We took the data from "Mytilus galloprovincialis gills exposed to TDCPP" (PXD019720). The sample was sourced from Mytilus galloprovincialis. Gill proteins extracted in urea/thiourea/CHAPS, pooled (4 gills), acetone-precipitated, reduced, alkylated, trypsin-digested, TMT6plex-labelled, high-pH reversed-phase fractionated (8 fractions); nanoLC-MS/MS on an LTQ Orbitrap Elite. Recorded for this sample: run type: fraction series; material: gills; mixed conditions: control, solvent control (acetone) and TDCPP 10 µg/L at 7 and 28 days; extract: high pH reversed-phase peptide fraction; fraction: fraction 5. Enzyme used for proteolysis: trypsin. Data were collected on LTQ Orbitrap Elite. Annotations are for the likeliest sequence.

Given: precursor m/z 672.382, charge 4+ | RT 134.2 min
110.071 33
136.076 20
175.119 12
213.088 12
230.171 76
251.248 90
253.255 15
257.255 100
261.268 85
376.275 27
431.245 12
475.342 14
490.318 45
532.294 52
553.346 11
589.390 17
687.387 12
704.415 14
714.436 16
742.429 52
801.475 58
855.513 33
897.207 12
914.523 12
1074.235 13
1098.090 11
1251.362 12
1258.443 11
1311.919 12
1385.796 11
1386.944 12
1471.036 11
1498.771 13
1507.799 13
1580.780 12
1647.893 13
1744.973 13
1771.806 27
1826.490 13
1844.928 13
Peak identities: y1 +K[+229.1629] (376.28); y2 +N (490.32); y3 +V (589.39); y4 +D (704.42); y5 +P (801.48); b2 +[+229.1629]-SN (431.25); b3 +T (532.29); b5 +PI (742.43); b6 +L (855.51); y4-NH3 (687.39); a5 (714.44); whole tag (230.17)
Peptide: [+229.1629]-SNTPILVNDK[+229.1629]DVMPDVNK[+229.1629] (almost certain)
Mods: a TMT 6/10/11-plex tag on the N-terminus, a TMT 6/10/11-plex tag on K10 and a TMT 6/10/11-plex tag on K18 | Molecular formula: C109[13C]12H203N26[15N]3O36S | Calculated monoisotopic mass: 2685.4980 Da | Backbone bonds with an ion: 9 of 17 | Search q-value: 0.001 | Protein: Glucose-6-phosphate isomerase (MGAL_10B071331, A0A8B6H328) | Position in protein: 112-129 | Protein's organism: Mytilus galloprovincialis